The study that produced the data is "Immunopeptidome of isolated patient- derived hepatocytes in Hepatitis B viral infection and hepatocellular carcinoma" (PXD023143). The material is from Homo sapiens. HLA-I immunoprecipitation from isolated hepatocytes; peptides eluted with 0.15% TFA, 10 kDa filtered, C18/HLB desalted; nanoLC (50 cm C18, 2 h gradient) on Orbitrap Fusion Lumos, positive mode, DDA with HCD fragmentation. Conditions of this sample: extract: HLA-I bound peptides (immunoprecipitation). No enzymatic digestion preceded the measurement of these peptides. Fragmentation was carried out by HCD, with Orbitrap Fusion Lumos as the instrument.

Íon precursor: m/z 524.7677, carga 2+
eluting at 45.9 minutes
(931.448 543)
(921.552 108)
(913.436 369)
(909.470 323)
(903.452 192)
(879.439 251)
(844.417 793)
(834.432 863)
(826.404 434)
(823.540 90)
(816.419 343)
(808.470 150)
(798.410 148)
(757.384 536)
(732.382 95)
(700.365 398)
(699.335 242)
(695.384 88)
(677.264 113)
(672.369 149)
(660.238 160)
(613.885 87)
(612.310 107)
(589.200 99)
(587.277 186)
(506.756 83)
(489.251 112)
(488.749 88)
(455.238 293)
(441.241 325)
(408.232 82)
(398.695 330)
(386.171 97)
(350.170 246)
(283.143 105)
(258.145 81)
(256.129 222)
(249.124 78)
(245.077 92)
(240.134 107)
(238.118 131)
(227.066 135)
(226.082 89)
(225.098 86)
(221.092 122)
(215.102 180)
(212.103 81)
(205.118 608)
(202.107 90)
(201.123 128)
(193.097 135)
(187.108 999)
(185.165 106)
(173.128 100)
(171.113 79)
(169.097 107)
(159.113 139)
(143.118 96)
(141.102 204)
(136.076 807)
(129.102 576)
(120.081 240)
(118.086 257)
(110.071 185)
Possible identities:
  DVSRELGSSV [99%]
Elemental formula: C42H73N13O18
Monoisotopic mass: 1047.5197 Da
Error: +1.1 ppm
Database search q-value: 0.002
Source protein: Heat shock protein 75 kDa, mitochondrial (TRAP1, Q12931)
Protein positions: 354-363
Order taken from the database: D1-V2, S3-E5
Fragment annotation:
118.086  y1
143.118  int(LG-CO)
171.113  int(LG)
187.108  a2
205.118  y2
215.102  b2
240.134  int(LGS-H2O)
258.145  int(LGS)
587.277  b5
672.369  a6
700.365  b6
757.384  b7
816.419  y8-H2O
826.404  b8-H2O
834.432  y8
844.417  b8
903.452  a9
913.436  b9-H2O
931.448  b9